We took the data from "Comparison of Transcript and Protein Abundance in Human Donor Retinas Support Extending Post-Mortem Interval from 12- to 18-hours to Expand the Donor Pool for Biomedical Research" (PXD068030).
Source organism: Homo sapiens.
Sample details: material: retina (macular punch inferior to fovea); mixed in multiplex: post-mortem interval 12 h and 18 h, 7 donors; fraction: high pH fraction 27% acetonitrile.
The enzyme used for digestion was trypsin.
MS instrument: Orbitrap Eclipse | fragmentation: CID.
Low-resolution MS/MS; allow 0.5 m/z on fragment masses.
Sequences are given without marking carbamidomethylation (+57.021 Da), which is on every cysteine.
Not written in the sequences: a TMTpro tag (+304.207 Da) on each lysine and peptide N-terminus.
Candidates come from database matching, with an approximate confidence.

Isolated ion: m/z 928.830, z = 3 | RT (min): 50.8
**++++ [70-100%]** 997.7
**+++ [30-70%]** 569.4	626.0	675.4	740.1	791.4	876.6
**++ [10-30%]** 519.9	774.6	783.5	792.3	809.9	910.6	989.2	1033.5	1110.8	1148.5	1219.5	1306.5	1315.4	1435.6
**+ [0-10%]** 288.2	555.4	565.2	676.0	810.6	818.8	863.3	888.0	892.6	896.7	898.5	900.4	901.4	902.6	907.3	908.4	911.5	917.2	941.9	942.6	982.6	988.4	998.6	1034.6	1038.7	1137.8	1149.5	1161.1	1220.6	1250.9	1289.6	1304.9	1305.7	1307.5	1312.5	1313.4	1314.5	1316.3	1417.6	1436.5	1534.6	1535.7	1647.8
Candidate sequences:
- KTSLVIVESADNQPETCER - 0.99
Modified residues: only the fixed ones
Theoretical neutral mass: 2783.4621 Da
Intensity explained: 79%
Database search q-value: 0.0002
Observed mass: 2783.468 Da
Order taken from the database: K1-L4, N12-Q13, P14-E15, C17-E18
Peak identities: b4++ = 519.9; y4+ = 565.2; b5++ = 569.4; b6++ = 626.0; b7++ = 675.4; b8++ = 740.1; b9-H2O++ = 774.6; b9++ = 783.5; y6+ = 791.4; y6+ isotope = 792.3; b10-H2O++ = 809.9; a2+ = 810.6; b11++ = 876.6; y7-H2O+ = 901.4; b13++ = 997.7; y8+ = 1033.5; y8+ isotope = 1034.6; b4+ = 1038.7; b15++ = 1110.8; b5+ = 1137.8; y9+ = 1148.5; y9+ isotope = 1149.5; b16++ = 1161.1; y10+ = 1219.5; y10+ isotope = 1220.6; b6+ = 1250.9; y11-NH3+ = 1289.6; b18++ = 1305.7; y11+ = 1306.5; y11+ isotope = 1307.5; y12-H2O+ = 1417.6; y12+ = 1435.6; y12+ isotope = 1436.5; y13+ = 1534.6; y13+ isotope = 1535.7; y14+ = 1647.8